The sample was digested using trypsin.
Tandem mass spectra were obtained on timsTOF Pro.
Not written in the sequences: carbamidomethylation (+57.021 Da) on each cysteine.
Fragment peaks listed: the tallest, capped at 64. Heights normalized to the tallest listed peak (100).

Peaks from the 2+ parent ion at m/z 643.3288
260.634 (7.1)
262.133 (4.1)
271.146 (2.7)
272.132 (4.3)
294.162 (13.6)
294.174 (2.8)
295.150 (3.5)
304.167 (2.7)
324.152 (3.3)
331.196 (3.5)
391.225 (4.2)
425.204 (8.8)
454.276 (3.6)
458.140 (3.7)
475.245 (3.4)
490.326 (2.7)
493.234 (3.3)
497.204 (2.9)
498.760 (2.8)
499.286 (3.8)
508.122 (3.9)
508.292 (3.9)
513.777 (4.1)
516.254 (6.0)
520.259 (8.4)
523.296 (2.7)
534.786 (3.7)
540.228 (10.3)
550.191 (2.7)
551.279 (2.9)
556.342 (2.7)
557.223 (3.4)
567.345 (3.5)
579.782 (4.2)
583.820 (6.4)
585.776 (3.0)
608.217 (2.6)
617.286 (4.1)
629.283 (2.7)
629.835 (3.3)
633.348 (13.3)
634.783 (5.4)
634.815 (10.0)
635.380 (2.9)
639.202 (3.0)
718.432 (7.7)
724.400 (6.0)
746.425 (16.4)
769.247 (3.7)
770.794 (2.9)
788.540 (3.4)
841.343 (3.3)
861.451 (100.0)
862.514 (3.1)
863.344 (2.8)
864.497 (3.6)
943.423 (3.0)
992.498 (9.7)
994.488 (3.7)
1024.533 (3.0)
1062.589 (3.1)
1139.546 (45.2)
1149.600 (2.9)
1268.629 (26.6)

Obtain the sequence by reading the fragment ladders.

A precursor at m/z 643.3288 with charge 2+ means a neutral mass of 1284.643 Da.

y ladder as read from the C-terminus, with water plus a proton (19.018) as the base:
y(n) 425.204: +406.186 = a gap (residues unknown)
y(n) 540.228: +115.024 = D
y(n) 992.498: +452.270 = a gap (residues unknown)
Intact peptide (MH+) less the final y ion: 293.15 = a mass that would fit H + R

b-ion ladder, read starting at the N-terminus, from a single proton (1.007):
b2 294.162: +293.155 = a mass that would fit H + R
b3 391.225: +97.063 = P
b4 520.259: +129.034 = E
b5 633.348: +113.089 = L/I
b6 746.425: +113.077 = L/I
b7 861.451: +115.026 = D
b8 1024.533: +163.082 = Y
b9 1139.546: +115.013 = D
Difference between MH+ less water and the last b ion: 128.09 = K

Together the steps give [gap 293.155]PELLDYDK, with each open stretch written as its mass. L is written for L/I.

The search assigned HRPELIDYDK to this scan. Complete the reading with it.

- HR: calculated 293.160, observed 293.155
Peptide mass: 1284.646 Da (calculated).

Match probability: 99%
Ions assigned:
- 294.162: b2
- 391.225: b3
- 425.204: y3
- 520.259: b4
- 540.228: y4
- 633.348: b5
- 634.815: parent-NH3^2+
- 718.432: a6
- 746.425: b6
- 861.451: b7
- 992.498: y8
- 1024.533: b8
- 1139.546: b9